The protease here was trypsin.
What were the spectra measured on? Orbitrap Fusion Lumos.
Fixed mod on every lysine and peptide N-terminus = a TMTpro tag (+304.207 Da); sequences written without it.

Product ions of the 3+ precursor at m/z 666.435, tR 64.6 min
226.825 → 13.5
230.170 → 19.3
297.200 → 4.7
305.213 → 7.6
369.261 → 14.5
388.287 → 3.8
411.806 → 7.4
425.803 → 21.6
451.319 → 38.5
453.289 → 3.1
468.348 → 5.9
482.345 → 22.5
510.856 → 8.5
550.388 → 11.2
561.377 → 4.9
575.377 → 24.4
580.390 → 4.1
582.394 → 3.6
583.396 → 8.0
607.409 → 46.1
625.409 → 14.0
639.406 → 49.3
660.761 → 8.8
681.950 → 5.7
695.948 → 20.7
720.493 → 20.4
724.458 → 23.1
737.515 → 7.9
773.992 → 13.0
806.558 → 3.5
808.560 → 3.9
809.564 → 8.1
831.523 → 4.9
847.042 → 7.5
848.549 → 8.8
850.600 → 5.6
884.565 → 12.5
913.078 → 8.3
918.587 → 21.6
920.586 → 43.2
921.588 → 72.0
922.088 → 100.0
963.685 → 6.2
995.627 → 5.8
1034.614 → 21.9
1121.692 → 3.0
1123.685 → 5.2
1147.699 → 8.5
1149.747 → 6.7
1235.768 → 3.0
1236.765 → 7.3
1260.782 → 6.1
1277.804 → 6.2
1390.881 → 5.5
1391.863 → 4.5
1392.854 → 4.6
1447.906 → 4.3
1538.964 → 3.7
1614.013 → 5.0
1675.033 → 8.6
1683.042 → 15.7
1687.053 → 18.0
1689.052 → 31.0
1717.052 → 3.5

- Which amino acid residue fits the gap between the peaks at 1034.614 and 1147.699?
  The residue mass of leucine or isoleucine (L/I) is 113.084, which matches the gap of 113.085.

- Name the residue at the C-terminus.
  Lysine (K).

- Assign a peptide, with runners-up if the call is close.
  KIIGEQLGVK (99%)

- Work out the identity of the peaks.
  tag ion: 305.213
b1^2: 369.261
b2^2: 425.803
y1: 451.319
b3^2: 482.345
b4^2: 510.856
y2: 550.388
b5^2: 575.377
y3: 607.409
b6^2: 639.406
precursor-NH3^3: 660.761
b7^2: 695.948
y4: 720.493
b8^2: 724.458
b1: 737.515
b9^2: 773.992
y5-NH3: 831.523
y5: 848.549
b2: 850.600
b3: 963.685
y7: 1034.614
y8: 1147.699
b5: 1149.747
y9: 1260.782
b6: 1277.804
b7: 1390.881
b8: 1447.906

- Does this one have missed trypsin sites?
  1 left uncut: after K1.

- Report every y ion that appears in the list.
  y1, y2, y3, y4, y5, y7, y8 and y9.

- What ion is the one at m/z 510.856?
  The annotation at m/z 510.856 is b4^2, which stands for the first 4 residues (KIIG), charge 2+.